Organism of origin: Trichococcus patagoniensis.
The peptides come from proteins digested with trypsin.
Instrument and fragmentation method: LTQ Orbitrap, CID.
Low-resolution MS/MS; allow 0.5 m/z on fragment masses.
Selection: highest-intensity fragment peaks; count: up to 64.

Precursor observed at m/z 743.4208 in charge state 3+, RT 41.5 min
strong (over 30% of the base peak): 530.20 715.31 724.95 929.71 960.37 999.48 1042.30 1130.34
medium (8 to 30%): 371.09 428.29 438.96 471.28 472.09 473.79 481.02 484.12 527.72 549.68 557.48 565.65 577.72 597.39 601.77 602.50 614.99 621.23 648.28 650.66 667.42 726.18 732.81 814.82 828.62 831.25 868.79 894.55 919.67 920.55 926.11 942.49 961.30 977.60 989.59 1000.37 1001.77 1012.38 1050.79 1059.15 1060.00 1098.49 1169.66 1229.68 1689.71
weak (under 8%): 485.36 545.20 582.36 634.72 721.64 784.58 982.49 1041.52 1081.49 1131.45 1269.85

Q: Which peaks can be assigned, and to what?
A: 545.20 = y4 | 602.50 = y5 +G | 715.31 = y6 +I | 942.49 = y8 +QV | 999.48 = y9 +G | 1098.49 = y10 +V | 549.68 = y10(2+) | 1169.66 = y11 +A | 582.36 = y16(3+) | 929.71 = y17(2+) +I | 371.09 = b3 +RVD | 484.12 = b4 +I | 831.25 = b7 +PSY | 960.37 = b8 +E | 481.02 = b8(2+) | 530.20 = b9(2+) +V | 1130.34 = b10 +A | 565.65 = b10(2+) | 1229.68 = b11 +V | 982.49 = y9-NH3 | 1081.49 = y10-NH3 | 1042.30 = b9-NH3 | 961.30 = b8 isotope | 1000.37 = y9 isotope | 1131.45 = b10 isotope

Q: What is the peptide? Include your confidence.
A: RVDIPSYEVAVGQVIGLREK
How sure: 99%

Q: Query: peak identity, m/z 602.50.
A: m/z 602.50 is labelled y5, which refers to the last 5 residues (GLREK), charge 1+.

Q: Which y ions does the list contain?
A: y4, y5, y6, y8, y9, y10, y11, y16 and y17.